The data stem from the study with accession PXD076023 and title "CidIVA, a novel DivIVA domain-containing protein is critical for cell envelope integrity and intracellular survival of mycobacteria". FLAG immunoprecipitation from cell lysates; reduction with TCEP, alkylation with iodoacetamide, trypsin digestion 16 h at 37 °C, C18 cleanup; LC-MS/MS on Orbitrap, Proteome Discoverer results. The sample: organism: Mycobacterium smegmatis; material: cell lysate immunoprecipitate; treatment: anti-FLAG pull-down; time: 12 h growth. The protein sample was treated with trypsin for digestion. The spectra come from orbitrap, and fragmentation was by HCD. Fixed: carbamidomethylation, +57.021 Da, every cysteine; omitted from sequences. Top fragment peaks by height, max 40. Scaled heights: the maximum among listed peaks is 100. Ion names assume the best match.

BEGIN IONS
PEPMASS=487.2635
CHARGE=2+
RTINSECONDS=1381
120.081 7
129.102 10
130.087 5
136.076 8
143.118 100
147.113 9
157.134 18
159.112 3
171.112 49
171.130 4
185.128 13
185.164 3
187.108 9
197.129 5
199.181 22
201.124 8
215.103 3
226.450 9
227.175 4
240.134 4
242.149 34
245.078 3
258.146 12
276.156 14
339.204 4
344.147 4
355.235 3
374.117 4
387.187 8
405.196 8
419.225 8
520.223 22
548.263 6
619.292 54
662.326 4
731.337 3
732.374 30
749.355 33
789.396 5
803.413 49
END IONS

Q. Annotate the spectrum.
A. y1 (147.113); y2 (276.156); y3 (405.196); y4 (520.223); y5 (619.292); y6 (732.374); y7 (803.413); b2 (171.112); b3 (242.149); b4 (355.235); y1-H2O (129.102); y1-NH3 (130.087); y2-H2O (258.146); y3-H2O (387.187); a2 (143.118); int LA-CO (157.134); int LA (185.128); int VD-CO (187.108); int VD (215.103); int DE (245.078); int VDE (344.147); int DEE (374.117)

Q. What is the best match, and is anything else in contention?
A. GLALVDEEK [0.99]

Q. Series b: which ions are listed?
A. b2, b3 and b4.

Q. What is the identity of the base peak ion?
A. mz=143.118; ion=a2; description=the first 2 residues (GL), charge 1+, minus CO

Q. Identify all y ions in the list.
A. y1, y2, y3, y4, y5, y6 and y7.